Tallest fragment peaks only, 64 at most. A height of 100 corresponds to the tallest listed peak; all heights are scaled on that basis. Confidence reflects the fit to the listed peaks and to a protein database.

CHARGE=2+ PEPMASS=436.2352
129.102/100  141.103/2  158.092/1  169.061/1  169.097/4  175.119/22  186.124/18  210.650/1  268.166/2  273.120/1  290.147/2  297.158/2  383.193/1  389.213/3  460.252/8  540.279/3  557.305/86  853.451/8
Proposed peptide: EGKPAVDR - 99%
Formula: C36H62N12O13
Precursor error: -0.1 ppm
Backbone bonds with an ion: 5 of 7
Source protein: Oligopeptidase PepF (pepF, O31605)
Observed mass: 870.456 Da
Interpreted peaks: {"y1": 175.119, "y2": 290.147, "y3": 389.213, "y4": 460.252, "y5": 557.305, "y1-17": 158.092, "y2-17": 273.120, "y5-17": 540.279, "b2-18": 169.061, "b3-18": 297.158, "int(PA-28)": 141.103, "int(PA)": 169.097, "int(GK)": 186.124, "int(PAV)": 268.166, "int(PAVD)": 383.193}

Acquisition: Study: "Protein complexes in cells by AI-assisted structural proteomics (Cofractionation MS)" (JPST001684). Derived from Bacillus subtilis subsp. subtilis str. 168. Conditions of this sample: strain: 168. For digestion, trypsin was used. Data were collected on Q Exactive.